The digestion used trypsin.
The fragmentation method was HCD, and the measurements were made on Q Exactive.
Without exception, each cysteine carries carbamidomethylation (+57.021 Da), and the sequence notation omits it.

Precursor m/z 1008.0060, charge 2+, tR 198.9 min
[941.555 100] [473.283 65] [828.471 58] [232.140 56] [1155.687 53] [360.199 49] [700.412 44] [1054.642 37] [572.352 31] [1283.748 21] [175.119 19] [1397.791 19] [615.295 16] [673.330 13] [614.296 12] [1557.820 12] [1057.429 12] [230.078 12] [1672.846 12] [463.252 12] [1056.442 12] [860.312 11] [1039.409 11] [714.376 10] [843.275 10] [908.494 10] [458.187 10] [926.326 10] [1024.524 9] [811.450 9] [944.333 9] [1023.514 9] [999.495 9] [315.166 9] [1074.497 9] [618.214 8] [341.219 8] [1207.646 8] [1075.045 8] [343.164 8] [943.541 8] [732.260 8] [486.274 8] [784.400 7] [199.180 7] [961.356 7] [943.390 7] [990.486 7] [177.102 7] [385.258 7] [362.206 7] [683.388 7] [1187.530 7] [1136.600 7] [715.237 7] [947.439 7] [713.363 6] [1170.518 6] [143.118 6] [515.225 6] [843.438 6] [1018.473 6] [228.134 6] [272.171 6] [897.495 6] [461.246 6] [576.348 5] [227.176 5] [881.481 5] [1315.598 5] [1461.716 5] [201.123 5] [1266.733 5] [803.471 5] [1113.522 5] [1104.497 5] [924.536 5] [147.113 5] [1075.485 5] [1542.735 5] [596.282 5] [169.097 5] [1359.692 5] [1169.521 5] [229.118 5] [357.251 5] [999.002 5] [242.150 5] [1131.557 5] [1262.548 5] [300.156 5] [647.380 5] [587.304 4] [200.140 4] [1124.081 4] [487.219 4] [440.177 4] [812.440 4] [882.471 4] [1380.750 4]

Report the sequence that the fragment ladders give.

With m/z 1008.0060 and charge 2+, the precursor has a neutral mass of 2013.997 Da.

The y series is read from the C-terminus and starts from water plus a proton (19.018):
y1 175.119: +156.101 = R
y2 232.140: +57.021 = G
y3 360.199: +128.059 = Q
y4 473.283: +113.084 = L/I
y5 572.352: +99.069 = V
y6 700.412: +128.060 = Q
y7 828.471: +128.059 = Q
y8 941.555: +113.084 = L/I
y9 1054.642: +113.087 = L/I
y10 1155.687: +101.045 = T
y11 1283.748: +128.061 = Q
y12 1397.791: +114.043 = N
y13 1557.820: +160.029 = C(+57.02)
y14 1672.846: +115.026 = D
What is left from the last y ion to MH+: 342.16 = unidentified residues

For the b series, read from the N-terminus and start from a proton (1.007):
b(n) 230.078: +229.071 = tentatively D + N, order unknown
b(n) 343.164: +113.086 = L/I
b(n) 458.187: +115.023 = D
b(n) 618.214: +160.027 = C(+57.02)
b(n) 732.260: +114.046 = N
b(n) 860.312: +128.052 = Q
b(n) 1187.530: +327.218 = unidentified residues
b(n) 1315.598: +128.068 = Q
b(n) 1542.735: +227.137 = tentatively A + R, or L/I + N, or Q + V, order unknown

These singly charged ions give only part of the sequence: <gap 229.071>LDCNQTLLQQVLQGR. Read L as L or I.

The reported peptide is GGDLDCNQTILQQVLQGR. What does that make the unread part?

The gap of 229.071 is GGD, calculated 229.070.
The peptide's calculated mass is 2013.990 Da.

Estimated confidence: very high, 99%
Annotated peaks: 175.119 y1; 199.180 int(IL-CO); 200.140 int(QV-CO); 201.123 int(DL-CO); 227.176 int(IL); 228.134 int(QV); 229.118 int(DL); 230.078 b3; 232.140 y2; 242.150 int(LQ); 315.166 a4; 341.219 int(QVL); 343.164 b4; 360.199 y3; 440.177 b5-H2O; 458.187 b5; 473.283 y4; 572.352 y5; 618.214 b6; 683.388 y6-NH3; 700.412 y6; 715.237 b7-NH3; 732.260 b7; 811.450 y7-NH3; 828.471 y7; 860.312 b8; 924.536 y8-NH3; 941.555 y8; 944.333 b9-NH3; 999.002 p-H2O²⁺; 999.495 p-NH3²⁺; 1054.642 y9; 1056.442 b10-H2O; 1057.429 b10-NH3; 1155.687 y10; 1169.521 b11-H2O; 1170.518 b11-NH3; 1187.530 b11; 1283.748 y11; 1315.598 b12; 1380.750 y12-NH3; 1397.791 y12; 1542.735 b14; 1557.820 y13; 1672.846 y14